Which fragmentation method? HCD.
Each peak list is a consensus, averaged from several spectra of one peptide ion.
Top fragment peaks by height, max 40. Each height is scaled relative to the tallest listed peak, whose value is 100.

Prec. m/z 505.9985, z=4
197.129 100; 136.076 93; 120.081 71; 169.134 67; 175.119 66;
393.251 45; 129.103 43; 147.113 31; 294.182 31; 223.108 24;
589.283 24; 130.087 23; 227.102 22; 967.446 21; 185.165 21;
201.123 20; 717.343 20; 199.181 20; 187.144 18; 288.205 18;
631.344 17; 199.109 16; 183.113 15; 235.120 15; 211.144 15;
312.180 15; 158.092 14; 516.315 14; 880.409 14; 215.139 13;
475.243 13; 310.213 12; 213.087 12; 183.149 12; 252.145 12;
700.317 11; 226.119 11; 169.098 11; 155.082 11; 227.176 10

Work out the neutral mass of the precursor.
The neutral mass is 2019.965 Da, from (m/z − 1.00728) × 4.

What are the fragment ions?
immonium Y (136.076), y1-NH3 (158.092), int. AP (169.098), y1 (175.119), a2 (187.144), b2-H2O (197.129), int. PE-CO (199.109), b2 (215.139), int. PE (227.102), y2 (312.180), y3 (475.243), y4 (589.283), y5-NH3 (700.317), y5 (717.343), y6 (880.409), y7 (967.446)

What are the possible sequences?
LTAPESNLEVSYQNYHR
Posterior probability: 0.99
Also possible: nothing close

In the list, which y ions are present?
y1, y2, y3, y4, y5, y6 and y7.